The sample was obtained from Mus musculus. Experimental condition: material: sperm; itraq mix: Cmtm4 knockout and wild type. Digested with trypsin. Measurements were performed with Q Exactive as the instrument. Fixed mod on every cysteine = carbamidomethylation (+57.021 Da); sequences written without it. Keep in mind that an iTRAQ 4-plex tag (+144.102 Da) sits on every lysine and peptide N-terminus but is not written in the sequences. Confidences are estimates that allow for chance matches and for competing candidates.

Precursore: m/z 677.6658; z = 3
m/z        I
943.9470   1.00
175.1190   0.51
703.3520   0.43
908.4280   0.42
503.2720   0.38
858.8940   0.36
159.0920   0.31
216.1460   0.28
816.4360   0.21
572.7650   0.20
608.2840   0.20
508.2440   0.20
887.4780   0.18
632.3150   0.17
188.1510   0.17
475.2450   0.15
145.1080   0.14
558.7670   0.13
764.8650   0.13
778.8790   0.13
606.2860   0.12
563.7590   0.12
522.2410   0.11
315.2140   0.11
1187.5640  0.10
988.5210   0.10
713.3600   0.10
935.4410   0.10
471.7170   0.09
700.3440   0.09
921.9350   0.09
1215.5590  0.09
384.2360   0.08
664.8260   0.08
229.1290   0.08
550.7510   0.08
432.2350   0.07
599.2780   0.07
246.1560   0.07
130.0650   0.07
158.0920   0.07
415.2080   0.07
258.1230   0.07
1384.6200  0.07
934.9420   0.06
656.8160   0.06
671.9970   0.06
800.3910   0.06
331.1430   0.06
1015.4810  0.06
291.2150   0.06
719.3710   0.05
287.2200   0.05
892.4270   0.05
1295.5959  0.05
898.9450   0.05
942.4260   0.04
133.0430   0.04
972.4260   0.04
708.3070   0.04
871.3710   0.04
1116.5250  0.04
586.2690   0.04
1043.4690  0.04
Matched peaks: nothing assigned
Peptide: not identified
Precursor neutral mass: 2029.976 Da